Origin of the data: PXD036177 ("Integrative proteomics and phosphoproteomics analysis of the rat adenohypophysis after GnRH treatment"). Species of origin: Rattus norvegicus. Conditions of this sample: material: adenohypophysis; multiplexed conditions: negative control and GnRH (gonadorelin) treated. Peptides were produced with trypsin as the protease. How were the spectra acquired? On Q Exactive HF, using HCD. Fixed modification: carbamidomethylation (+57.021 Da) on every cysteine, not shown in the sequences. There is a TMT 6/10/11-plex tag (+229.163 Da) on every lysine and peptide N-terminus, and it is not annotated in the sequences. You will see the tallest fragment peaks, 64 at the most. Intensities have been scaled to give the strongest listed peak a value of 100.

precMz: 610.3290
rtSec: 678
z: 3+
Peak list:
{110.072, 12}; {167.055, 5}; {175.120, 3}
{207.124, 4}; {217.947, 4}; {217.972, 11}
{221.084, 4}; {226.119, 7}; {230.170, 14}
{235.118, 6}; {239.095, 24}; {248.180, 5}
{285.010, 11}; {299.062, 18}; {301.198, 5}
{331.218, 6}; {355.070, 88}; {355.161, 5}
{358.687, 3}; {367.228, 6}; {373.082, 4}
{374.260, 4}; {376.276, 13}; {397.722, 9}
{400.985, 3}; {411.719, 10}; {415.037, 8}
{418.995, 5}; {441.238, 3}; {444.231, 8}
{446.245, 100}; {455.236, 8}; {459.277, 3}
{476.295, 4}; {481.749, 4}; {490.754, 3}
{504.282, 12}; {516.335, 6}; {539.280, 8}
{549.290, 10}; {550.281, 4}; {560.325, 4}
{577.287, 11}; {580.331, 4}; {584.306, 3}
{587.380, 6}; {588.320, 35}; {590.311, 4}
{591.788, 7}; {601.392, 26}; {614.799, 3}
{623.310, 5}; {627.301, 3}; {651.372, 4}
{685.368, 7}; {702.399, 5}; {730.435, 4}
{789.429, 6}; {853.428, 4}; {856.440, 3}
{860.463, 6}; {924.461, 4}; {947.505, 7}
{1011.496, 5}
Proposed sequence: HHPN[Deamidated]GTPQEPQK (95%)
Modified residues: deamidation on N4 | Formula: C74[13C]8H127N21[15N]2O24 | Error: +1.0 ppm | Matched intensity: 17% | Backbone bonds with an ion: 6 of 11 | Protein match: von Willebrand factor A domain-containing protein 5A (Vwa5al1, D4A1U8) | Protein's organism: Rattus norvegicus | Observed mass: 1827.965 Da
Assigned peaks:
110.072	imm(H)
230.170	cleaved tag
301.198	y3²⁺
358.687	b4²⁺
367.228	b1
376.276	y1
476.295	a2
504.282	b2
550.281	b8²⁺
601.392	y3
614.799	b9²⁺
730.435	y4
856.440	b6-H2O